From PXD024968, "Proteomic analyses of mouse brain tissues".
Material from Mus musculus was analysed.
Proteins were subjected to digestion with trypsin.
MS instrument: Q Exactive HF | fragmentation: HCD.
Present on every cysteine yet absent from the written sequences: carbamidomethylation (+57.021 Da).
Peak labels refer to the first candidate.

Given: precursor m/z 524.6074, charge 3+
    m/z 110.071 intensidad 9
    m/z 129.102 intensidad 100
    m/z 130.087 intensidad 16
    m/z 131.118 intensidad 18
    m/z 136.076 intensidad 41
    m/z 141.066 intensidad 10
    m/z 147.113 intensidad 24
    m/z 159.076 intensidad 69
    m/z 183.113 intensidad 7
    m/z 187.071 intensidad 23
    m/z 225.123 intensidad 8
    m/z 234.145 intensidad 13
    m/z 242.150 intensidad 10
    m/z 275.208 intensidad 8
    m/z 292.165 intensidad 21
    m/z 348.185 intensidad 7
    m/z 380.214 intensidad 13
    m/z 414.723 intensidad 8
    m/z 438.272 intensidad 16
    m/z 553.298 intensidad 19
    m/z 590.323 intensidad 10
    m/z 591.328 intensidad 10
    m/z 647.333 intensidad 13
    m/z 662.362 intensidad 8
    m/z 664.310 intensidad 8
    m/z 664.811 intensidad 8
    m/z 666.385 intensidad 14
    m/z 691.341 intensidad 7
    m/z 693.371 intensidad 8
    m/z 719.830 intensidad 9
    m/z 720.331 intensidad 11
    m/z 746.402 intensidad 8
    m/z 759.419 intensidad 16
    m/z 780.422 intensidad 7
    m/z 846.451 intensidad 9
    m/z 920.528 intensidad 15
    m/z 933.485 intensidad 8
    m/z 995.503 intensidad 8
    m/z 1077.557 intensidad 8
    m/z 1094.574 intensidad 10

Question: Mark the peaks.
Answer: 147.113 (y1 +K); 275.208 (y2 +K); 438.272 (y3 +Y); 553.298 (y4 +D); 666.385 (y5 +L); 780.422 (y6 +N); 995.503 (y8 +NT); 1094.574 (y9 +V); 693.371 (y11^2 +YK); 187.071 (b2 +DA); 691.341 (b6); 129.102 (y1-H2O); 130.087 (y1-NH3); 1077.557 (y9-NH3); 159.076 (a2); 292.165 (int. YK); 136.076 (Y immonium)

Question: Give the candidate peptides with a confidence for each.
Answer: {"DAYKVNTNLDYKK": 0.99}

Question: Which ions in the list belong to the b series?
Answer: b2 and b6.

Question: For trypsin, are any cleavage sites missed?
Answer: 2, namely after K4 and K12.

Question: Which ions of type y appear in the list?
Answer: y1, y2, y3, y4, y5, y6, y8, y9 and y11.

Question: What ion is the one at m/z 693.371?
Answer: m/z 693.371 = y11^2; the last 11 residues (YKVNTNLDYKK), charge 2+.